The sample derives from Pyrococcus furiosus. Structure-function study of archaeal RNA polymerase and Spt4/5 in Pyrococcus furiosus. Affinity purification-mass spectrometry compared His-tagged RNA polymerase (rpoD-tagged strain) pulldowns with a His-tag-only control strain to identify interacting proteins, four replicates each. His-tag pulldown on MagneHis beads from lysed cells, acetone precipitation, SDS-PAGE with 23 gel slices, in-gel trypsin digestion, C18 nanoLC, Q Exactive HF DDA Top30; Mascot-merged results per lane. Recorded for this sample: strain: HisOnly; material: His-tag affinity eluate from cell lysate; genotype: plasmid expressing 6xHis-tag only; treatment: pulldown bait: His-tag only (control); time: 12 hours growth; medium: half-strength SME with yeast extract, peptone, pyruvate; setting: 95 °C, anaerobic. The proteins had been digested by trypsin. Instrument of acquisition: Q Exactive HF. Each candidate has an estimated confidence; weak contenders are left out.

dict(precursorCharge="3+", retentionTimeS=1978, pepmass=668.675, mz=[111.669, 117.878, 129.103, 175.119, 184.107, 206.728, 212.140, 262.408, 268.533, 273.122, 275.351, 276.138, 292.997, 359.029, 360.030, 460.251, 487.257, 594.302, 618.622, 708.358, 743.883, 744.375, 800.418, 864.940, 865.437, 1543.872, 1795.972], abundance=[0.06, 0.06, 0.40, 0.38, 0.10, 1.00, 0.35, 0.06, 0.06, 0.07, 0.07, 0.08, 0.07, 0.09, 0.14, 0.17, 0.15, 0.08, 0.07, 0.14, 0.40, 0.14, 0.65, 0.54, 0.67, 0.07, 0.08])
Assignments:
865.437 y15^2 M+1
800.418 y14^2
864.940 y15^2
743.883 y13^2
175.119 y1
212.140 b2-CH4SO
460.251 y4
487.257 y8^2
708.358 y12^2
276.138 b2
594.302 b10^2
273.122 y2-NH3
Possible sequences:
  M(+15.99)KELAVEVDRLEDVADR, probability 99%
Modifications: oxidation on M1
Monoisotopic mass: 2002.9994 Da
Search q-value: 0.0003
Protein match: TIGR00153 family protein (PFDSM3638_05130, A0A5C0XS67)
Protein's organism: Pyrococcus furiosus
Measured neutral mass: 2003.003 Da
Residues whose order the peaks leave open: M1-K2, V6-D9, L11-D13, V14-D16